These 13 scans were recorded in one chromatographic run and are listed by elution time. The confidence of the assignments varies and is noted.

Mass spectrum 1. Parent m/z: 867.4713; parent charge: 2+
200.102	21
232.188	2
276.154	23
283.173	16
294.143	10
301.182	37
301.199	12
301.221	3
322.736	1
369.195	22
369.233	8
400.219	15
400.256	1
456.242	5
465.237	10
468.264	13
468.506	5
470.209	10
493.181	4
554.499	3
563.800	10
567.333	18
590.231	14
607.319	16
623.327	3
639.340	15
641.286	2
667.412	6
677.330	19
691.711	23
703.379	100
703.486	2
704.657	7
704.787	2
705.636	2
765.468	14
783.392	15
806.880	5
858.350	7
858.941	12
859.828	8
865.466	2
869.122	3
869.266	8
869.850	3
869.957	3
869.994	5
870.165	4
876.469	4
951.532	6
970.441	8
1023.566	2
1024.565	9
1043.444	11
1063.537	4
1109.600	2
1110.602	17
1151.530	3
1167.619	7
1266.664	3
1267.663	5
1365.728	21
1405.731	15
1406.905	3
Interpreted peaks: y(3) at 369.195; y(4) at 468.264; y(5) at 567.333; y(7) at 765.468; y(9) at 951.532; y(11) at 1109.600; y(14) at 1405.731; y(14)++ at 703.379; b(9) at 783.392; b(14) at 1266.664; b(15) at 1365.728; b(7)-H2O at 607.319; prec-NH3++ at 858.941; b(14) isotope at 1267.663
Matches:
  LSGAPQASAADVVVVHGR (0.70)

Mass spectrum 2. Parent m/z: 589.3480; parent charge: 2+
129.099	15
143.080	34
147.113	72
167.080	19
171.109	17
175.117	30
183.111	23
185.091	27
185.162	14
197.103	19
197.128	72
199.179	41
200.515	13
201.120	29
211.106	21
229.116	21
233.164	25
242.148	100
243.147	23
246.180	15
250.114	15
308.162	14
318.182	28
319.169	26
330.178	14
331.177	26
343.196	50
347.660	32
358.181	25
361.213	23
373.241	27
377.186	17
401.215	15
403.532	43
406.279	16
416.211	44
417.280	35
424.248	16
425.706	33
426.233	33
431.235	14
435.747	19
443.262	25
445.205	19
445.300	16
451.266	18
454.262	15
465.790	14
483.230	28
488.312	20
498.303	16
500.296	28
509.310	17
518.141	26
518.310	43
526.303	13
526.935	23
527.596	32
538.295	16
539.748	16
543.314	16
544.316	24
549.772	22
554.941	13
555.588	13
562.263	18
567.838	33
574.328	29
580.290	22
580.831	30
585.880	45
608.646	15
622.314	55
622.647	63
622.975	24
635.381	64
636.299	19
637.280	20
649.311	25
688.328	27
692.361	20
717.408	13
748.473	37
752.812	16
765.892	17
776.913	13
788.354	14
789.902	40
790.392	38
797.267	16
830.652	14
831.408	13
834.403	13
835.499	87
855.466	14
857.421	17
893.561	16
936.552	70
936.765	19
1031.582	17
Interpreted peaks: y(1) at 147.113; y(2) at 246.180; y(3) at 417.280; y(4) at 488.312; y(5) at 635.381; y(6) at 748.473; y(7) at 835.499; y(8) at 936.552; y(9)++ at 518.310; b(2) at 143.080; b(3) at 242.148; b(4) at 343.196; b(6) at 543.314; b(10) at 1031.582; y(9)-H2O++ at 509.310; prec-NH3++ at 580.831
Matches:
  AAVTSLFAK(+43.01)VK (0.90)
Cleavages seen: 9 of 10

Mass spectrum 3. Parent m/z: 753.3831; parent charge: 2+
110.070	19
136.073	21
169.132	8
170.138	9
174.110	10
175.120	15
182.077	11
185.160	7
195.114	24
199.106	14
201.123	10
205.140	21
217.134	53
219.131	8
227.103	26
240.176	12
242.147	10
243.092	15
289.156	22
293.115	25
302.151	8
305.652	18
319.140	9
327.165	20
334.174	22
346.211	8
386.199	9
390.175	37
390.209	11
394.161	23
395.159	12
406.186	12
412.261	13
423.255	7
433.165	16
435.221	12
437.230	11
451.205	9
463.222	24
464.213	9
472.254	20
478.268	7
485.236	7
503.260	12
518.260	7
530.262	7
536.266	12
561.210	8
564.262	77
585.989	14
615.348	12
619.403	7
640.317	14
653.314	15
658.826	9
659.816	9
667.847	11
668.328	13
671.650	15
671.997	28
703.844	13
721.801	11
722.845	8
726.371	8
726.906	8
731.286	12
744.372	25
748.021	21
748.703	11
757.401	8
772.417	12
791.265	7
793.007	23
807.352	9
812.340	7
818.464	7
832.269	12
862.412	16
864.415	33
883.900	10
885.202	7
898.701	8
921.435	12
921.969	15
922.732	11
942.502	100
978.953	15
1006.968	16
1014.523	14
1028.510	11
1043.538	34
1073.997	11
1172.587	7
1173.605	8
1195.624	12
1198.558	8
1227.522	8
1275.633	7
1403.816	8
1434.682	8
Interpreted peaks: y(3) at 390.175; y(4) at 503.260; y(9) at 942.502; y(10) at 1043.538; y(11) at 1172.587; y(12)++ at 668.328; b(3) at 334.174; b(5) at 564.262; a(5) at 536.266; prec-H2O++ at 744.372; internal TPAG at 327.165; internal YET at 394.161; H immonium at 110.070; Y immonium at 136.073
Matches:
  GIYETPAGTILYHA (0.85)
Cleavages seen: 6 of 13

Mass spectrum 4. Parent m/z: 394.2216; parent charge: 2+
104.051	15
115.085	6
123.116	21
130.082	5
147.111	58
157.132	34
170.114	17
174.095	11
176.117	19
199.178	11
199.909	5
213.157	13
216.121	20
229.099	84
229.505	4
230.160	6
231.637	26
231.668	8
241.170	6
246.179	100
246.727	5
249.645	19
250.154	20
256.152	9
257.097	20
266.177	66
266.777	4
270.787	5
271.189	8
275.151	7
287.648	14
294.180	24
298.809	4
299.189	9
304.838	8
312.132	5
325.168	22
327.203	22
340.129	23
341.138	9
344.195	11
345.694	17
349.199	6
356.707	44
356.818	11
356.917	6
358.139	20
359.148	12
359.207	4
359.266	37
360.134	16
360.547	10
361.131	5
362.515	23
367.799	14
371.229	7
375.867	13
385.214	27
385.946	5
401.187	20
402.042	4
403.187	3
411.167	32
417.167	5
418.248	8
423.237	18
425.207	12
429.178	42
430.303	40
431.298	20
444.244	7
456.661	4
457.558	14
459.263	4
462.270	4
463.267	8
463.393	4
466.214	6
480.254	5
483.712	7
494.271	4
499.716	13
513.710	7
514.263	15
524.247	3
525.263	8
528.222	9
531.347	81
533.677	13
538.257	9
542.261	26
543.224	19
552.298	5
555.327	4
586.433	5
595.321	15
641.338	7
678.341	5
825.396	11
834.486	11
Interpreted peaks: y(1) at 147.111; y(2) at 246.179; y(3) at 359.266; y(4) at 430.303; y(5) at 531.347; y(5)++ at 266.177; b(2) at 257.097; b(3) at 358.139; b(4) at 429.178; b(5) at 542.261; b(6) at 641.338; b(3)-H2O at 340.129; b(4)-H2O at 411.167; b(5)-H2O at 524.247; a(2) at 229.099; a(5) at 514.263; prec-H2O++ at 385.214; internal IV at 213.157
Matches:
  C(+39.99)LTAIVK (0.45)

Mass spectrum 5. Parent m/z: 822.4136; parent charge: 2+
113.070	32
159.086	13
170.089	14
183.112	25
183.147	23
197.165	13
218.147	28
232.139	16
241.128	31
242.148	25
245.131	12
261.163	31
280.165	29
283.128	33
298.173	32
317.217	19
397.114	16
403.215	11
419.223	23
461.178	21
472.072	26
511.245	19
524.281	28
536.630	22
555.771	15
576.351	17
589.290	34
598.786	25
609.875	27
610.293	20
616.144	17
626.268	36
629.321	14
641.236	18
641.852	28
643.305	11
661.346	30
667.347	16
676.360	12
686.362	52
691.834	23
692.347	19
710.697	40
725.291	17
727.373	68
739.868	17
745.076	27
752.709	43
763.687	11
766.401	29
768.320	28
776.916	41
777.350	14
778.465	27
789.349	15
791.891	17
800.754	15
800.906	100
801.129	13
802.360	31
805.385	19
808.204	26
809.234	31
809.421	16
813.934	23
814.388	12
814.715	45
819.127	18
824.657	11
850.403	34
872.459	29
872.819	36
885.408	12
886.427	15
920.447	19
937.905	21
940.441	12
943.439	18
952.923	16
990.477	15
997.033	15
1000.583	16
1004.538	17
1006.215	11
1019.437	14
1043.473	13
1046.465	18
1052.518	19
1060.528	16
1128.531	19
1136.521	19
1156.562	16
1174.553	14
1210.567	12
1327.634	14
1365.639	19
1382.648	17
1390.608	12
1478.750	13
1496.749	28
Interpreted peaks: y(2) at 218.147; y(3) at 317.217; y(7) at 805.385; y(9) at 1043.473; y(10) at 1156.562; y(13)++ at 727.373; b(10)++ at 598.786; b(11) at 1327.634
Matches:
  (+43.01)-FPSLLTHNENMVAK (0.30)

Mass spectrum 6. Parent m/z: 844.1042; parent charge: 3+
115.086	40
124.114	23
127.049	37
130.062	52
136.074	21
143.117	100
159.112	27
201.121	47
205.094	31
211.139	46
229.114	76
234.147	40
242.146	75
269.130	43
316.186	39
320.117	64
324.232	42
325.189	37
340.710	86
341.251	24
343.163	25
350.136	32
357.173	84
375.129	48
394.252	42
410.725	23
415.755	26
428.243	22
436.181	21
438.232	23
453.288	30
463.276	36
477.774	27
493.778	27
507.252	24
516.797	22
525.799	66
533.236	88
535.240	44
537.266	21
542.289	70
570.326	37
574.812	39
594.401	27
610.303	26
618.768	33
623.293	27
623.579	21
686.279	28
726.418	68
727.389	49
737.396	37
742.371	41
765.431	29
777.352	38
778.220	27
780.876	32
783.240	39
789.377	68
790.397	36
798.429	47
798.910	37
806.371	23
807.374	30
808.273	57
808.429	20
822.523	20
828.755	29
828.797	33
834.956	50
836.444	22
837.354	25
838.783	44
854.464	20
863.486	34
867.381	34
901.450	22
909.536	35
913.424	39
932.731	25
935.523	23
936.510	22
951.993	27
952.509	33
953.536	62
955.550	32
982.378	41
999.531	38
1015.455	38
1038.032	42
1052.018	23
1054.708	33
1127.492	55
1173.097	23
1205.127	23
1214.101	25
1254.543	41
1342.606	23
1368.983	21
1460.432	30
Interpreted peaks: y(3) at 436.181; y(4) at 533.236; y(6) at 777.352; y(8)++ at 535.240; y(10) at 1254.543; y(13)++ at 789.377; b(4) at 542.289; b(6) at 726.418; b(8) at 854.464; b(9) at 953.536; b(10)++ at 525.799; b(18)++ at 999.531; y(10)-H2O++ at 618.768; y(13)-NH3++ at 780.876; b(7)-H2O at 765.431; b(8)-H2O at 836.444; b(9)-H2O at 935.523; b(9)-NH3 at 936.510; b(10)-H2O++ at 516.797; internal AIG at 242.146; Y immonium at 136.074
Matches:
  (+43.01)-ELQKAIGAVPLIQGEYMIPC(+57.02)EK (0.25)
  ELQK(+43.01)AIGAVPLIQGEYMIPC(+57.02)EK (0.10)

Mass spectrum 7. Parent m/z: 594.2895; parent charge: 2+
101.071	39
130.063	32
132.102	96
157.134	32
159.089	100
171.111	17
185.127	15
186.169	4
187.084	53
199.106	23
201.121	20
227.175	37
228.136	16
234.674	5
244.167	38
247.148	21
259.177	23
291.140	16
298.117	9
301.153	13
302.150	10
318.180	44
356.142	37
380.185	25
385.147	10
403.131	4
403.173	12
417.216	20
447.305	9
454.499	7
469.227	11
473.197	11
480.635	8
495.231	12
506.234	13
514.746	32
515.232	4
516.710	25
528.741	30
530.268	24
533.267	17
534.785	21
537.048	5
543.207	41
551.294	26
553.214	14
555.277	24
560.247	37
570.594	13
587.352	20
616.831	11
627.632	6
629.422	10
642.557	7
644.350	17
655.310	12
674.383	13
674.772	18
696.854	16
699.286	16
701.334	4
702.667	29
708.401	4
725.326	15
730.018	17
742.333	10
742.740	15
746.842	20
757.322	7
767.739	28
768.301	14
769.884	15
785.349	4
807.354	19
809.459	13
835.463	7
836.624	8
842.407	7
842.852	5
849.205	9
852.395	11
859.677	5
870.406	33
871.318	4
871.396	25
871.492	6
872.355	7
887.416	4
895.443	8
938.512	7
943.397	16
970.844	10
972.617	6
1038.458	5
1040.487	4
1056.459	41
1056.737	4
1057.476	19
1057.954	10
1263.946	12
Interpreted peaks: y(1) at 132.102; y(2) at 318.180; y(4) at 533.267; b(4) at 469.227; b(5) at 655.310; b(6) at 742.333; b(7) at 870.406; b(8) at 1056.459; y(5)-H2O at 701.334; y(8)-NH3 at 1057.476; b(7)-H2O at 852.395; b(8)-H2O at 1038.458; internal PEE at 356.142; Q immonium at 101.071; W immonium at 159.089
Matches:
  LPEEWSQWL (0.95)
Cleavages seen: 5 of 8

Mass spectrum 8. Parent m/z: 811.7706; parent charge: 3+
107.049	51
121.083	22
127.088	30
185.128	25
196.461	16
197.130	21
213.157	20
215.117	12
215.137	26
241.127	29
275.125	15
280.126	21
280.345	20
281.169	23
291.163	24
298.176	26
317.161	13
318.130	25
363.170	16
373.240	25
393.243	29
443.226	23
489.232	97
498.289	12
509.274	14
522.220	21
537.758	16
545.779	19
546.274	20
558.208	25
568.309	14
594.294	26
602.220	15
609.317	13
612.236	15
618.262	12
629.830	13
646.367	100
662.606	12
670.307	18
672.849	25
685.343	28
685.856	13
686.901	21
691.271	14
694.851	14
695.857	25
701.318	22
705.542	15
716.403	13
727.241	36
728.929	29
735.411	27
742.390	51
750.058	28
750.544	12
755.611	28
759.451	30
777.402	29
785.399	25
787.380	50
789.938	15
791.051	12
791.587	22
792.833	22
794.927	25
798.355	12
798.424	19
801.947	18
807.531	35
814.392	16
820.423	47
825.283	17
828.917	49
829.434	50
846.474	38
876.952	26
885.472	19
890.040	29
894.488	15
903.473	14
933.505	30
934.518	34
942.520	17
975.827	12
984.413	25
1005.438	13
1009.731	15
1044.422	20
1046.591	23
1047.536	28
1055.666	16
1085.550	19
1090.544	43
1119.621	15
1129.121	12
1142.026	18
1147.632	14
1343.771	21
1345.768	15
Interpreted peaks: y(5) at 646.367; y(6) at 759.451; y(7) at 846.474; y(8) at 933.505; y(9) at 1046.591; y(10) at 1147.632; y(12) at 1343.771; y(13)++ at 728.929; b(2) at 318.130; b(6) at 701.318; b(7) at 814.392; b(8)++ at 489.232; b(9) at 1090.544; b(9)++ at 545.779; b(10)++ at 594.294; b(16)++ at 894.488; y(14)-NH3++ at 801.947; b(12)-H2O++ at 685.343; b(12)-NH3++ at 685.856; b(13)-NH3++ at 742.390; b(14)-H2O++ at 785.399; b(15)-H2O++ at 828.917; b(15)-NH3++ at 829.434; b(16)-H2O++ at 885.472; internal PVT at 298.176; internal PVTLS at 498.289
Matches:
  (+43.01)-HHGPQTLYLPVTLSSIPVFQR (0.40)

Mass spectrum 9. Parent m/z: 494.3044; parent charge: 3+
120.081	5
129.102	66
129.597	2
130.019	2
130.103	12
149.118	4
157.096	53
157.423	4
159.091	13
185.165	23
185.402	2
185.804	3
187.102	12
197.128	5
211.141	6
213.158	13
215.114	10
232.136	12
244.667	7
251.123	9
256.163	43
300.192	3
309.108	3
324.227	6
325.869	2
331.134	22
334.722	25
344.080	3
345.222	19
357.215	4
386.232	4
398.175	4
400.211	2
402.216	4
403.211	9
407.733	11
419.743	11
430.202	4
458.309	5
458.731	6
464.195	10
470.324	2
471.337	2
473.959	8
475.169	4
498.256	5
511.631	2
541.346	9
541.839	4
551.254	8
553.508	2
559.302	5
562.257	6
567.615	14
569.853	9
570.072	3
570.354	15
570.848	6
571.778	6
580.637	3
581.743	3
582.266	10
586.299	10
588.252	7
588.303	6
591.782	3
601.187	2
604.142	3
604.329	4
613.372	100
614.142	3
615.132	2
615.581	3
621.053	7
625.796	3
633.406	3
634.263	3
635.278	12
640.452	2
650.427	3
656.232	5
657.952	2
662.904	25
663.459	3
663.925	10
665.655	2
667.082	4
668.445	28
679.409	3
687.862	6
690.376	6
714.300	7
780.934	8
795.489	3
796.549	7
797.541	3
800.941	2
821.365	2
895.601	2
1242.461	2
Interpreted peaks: y(2) at 232.136; y(3) at 345.222; y(4) at 458.309; y(6) at 668.445; y(6)++ at 334.722; y(7) at 796.549; y(8) at 895.601; y(9)++ at 541.346; y(10)++ at 569.853; y(11)++ at 613.372; y(12)++ at 662.904; b(1) at 157.096; b(2) at 256.163; b(4) at 400.211; b(5) at 586.299; y(2)-NH3 at 215.114; a(1) at 129.102; internal PI at 211.141; internal PII at 324.227; internal VSGW at 430.202; W immonium at 159.091
Matches:
  (+43.01)-LVSGWVKPIIIGR (0.85)
Cleavages seen: 10 of 12

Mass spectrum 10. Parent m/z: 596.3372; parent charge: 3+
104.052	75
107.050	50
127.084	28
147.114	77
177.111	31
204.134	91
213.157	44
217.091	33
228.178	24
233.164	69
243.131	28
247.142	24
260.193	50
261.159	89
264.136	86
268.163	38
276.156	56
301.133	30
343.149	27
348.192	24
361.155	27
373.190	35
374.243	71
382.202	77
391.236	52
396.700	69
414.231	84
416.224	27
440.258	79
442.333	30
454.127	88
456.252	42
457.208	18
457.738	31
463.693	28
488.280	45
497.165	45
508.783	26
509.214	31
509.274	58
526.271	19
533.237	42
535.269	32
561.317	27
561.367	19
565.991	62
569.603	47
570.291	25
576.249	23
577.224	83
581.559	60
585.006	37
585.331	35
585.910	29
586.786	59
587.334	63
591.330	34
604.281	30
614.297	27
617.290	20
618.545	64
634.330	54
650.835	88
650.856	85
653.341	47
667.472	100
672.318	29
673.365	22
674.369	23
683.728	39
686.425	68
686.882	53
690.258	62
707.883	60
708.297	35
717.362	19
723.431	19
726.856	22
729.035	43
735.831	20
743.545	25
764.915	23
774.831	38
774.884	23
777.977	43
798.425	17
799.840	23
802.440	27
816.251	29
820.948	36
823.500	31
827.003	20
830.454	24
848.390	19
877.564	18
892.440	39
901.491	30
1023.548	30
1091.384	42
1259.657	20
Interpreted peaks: y(1) at 147.114; y(2) at 260.193; y(3) at 391.236; y(4) at 488.280; y(6) at 673.365; y(11)++ at 650.835; b(2) at 261.159; b(3) at 374.243; b(7) at 830.454; b(14)++ at 820.948; y(7)-NH3++ at 414.231; a(2) at 233.164; M immonium at 104.052
Matches:
  FLILPDMLK(+43.01)NAPMLK (0.85)
Cleavages seen: 9 of 14

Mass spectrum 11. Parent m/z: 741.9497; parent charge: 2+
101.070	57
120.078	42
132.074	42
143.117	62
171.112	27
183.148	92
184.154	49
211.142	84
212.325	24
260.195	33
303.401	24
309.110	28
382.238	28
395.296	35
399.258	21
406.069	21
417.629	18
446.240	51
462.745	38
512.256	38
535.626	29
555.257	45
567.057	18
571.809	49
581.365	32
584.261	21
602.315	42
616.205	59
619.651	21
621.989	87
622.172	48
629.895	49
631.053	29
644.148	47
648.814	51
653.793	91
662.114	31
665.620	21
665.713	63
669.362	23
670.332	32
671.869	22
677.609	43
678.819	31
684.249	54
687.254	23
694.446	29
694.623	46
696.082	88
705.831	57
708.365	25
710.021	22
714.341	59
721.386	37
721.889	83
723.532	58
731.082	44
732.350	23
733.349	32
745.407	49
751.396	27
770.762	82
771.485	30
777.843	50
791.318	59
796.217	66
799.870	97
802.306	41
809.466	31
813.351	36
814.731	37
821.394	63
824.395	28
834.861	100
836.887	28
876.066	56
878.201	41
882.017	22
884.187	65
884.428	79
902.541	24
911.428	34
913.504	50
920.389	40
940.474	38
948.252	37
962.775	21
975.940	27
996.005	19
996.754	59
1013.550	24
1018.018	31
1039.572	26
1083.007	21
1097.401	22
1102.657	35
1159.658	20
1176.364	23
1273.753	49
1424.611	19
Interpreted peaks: y(2) at 260.195; y(8) at 902.541; y(10) at 1102.657; y(11) at 1159.658; b(2) at 211.142; b(6) at 581.365; b(7) at 694.446; b(8) at 809.466; a(2) at 183.148
Matches:
  PLLGTVIDGMLLLK (0.40)

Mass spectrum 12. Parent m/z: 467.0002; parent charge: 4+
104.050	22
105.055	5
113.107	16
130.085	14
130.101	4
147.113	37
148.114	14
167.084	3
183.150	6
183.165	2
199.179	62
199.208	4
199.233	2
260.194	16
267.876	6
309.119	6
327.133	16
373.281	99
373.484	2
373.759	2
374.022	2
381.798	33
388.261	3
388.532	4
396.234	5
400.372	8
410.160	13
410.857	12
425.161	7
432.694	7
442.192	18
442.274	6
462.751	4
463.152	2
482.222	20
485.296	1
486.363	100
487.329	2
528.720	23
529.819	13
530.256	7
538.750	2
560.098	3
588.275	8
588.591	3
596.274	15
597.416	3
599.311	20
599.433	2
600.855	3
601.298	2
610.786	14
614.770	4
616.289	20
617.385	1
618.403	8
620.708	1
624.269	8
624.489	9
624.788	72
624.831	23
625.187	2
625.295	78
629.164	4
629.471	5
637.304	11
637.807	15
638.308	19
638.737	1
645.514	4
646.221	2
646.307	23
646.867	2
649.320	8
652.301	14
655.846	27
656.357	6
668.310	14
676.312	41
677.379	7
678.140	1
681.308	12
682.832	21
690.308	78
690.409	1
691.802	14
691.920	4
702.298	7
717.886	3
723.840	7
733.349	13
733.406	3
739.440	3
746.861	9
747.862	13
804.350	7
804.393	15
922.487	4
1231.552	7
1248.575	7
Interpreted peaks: y(1) at 147.113; y(2) at 260.194; y(3) at 373.281; y(4) at 486.363; y(11)++ at 599.311; y(12)++ at 655.846; b(4) at 442.192; b(12) at 1248.575; y(1)-NH3 at 130.085; y(8)-H2O at 922.487; b(3)-H2O at 327.133; b(4)-NH3 at 425.161; b(12)-NH3 at 1231.552; prec-NH3++++ at 462.751; M immonium at 104.050; M immonium isotope at 105.055
Matches:
  ESQPLLGTVIDGMLLLK plus a calcium ion in place of two protons (+37.947 Da), site not determined (0.90)

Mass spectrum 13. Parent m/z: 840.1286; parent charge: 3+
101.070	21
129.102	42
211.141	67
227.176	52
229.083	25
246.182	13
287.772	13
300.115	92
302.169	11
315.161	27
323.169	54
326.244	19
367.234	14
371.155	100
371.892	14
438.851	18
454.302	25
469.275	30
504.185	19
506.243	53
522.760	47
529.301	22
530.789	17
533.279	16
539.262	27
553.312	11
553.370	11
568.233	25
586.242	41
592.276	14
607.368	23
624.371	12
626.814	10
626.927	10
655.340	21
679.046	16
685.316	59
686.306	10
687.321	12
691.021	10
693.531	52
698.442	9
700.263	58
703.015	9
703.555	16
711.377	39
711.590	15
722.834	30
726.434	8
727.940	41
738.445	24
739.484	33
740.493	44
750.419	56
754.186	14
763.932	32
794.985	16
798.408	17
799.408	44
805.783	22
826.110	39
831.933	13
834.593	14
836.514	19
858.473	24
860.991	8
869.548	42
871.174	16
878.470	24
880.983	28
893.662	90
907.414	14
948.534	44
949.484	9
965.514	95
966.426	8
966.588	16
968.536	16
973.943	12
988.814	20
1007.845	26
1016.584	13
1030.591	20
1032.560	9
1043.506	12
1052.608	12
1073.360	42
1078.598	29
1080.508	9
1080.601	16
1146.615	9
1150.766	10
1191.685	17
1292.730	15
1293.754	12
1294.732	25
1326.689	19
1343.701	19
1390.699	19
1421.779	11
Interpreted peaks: y(2) at 246.182; y(6) at 750.419; y(7) at 878.470; y(8) at 965.514; y(9) at 1078.598; y(10) at 1191.685; y(11) at 1292.730; y(19)++ at 1030.591; b(7) at 686.306; b(8) at 799.408; y(1)-H2O at 129.102; y(9)-H2O++ at 530.789; Q immonium at 101.070
Matches:
  (+43.01)-ADAASQVLLGSGLTILSQPLMYVK (0.30)

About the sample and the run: Species sampled: Homo sapiens. Experimental condition: strain: HepaRG; material: differentiated HepaRG cells. The sample was digested using trypsin. The measurements were made on 6550 iFunnel Q-TOF LC/MS.